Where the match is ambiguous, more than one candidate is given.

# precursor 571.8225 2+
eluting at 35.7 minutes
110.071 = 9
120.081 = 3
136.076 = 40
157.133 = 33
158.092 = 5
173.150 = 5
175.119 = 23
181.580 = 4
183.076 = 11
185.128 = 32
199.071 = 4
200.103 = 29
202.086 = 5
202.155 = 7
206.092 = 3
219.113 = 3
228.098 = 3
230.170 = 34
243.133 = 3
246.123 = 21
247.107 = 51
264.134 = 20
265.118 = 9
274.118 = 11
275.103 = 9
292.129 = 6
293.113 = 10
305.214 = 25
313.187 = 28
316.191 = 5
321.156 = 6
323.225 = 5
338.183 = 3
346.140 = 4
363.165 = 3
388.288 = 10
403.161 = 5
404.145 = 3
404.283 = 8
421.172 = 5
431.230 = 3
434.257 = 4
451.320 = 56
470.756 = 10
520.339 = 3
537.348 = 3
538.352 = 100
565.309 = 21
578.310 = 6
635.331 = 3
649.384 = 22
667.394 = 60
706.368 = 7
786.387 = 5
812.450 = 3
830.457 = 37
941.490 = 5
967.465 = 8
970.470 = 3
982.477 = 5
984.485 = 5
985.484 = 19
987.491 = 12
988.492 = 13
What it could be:
#1 LAQYESK(tmtpro), 0.98
Modified residues: a TMTpro tag on K7; Theoretical neutral mass: 1141.6304 Da; Mass error: +0.1 ppm; Explained intensity: 60%; Backbone bonds with an ion: 5 of 6; Observed mass: 1141.630 Da
Ion assignments: 136.08: imm Y; 157.13: a2; 185.13: b2; 200.10: int. AQ; 264.13: int. QY-CO; 265.12: int. YE-CO; 275.10: int. YE-H2O; 292.13: int. QY; 293.11: int. YE; 305.21: intact tag; 313.19: b3; 363.17: int. AQY; 403.16: int. QYE-H2O; 421.17: int. QYE; 451.32: y1; 470.76: y5-H2O 2+; 520.34: y2-H2O; 538.35: y2; 649.38: y3-H2O; 667.39: y3; 812.45: y4-H2O; 830.46: y4; 941.49: y5-NH3

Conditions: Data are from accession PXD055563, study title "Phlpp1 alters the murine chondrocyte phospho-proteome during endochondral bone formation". Species of origin: Mus musculus. Experimental condition: material: chondrocytes; extract: total protein (unenriched); fraction: 06. The proteins underwent trypsin digestion. Source instrument: Orbitrap Fusion Lumos.